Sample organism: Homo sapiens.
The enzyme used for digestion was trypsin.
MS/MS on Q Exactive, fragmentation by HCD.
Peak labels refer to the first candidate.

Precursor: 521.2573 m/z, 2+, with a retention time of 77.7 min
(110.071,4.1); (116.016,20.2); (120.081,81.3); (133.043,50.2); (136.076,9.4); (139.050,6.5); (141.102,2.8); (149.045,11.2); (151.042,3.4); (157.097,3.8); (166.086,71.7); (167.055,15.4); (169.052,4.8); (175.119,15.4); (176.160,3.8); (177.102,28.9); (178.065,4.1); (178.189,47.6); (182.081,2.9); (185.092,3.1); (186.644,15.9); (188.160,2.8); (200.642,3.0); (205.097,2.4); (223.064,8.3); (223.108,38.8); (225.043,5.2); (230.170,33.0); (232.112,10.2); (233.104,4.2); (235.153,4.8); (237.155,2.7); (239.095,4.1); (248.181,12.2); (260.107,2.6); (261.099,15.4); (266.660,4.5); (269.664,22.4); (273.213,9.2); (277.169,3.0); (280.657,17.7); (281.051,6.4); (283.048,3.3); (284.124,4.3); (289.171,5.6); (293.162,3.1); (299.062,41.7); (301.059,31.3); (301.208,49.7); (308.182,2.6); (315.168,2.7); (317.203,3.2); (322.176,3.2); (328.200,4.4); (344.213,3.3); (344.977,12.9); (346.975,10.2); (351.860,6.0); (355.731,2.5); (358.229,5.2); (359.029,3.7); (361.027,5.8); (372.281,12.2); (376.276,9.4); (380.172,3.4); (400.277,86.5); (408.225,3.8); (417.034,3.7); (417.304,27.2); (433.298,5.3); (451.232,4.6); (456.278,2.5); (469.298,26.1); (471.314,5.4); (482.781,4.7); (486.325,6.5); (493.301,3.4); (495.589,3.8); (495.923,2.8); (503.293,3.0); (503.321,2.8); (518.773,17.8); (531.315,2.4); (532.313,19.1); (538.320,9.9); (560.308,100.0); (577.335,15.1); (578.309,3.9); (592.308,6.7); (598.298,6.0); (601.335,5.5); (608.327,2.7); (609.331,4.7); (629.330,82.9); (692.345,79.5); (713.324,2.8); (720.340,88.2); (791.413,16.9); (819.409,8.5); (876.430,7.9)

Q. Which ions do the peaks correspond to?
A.
* 166.086 = y1+
* 223.108 = y2+
* 322.176 = y3+
* 301.208 = b1+
* 400.277 = b2+
* 560.308 = b3+
* 720.340 = b4+
* 819.409 = b5+
* 876.430 = b6+
* 205.097 = y2-H2O+
* 273.213 = a1+
* 372.281 = a2+
* 532.313 = a3+
* 692.345 = a4+
* 791.413 = a5+
* 120.081 = immonium F
* 133.043 = immonium C(cam)
* 230.170 = whole tag

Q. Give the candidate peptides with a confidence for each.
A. [TMT6plex]-AVC[Carbamidomethyl]C[Carbamidomethyl]VGF
Probability correct: 0.98

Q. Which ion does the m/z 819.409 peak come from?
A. Peak at m/z 819.409, assigned b5+: the first 5 residues (AVCCV), charge 1+.

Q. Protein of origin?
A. Echinoderm microtubule-associated protein-like 2 (EML2, O95834), residues 161 to 167.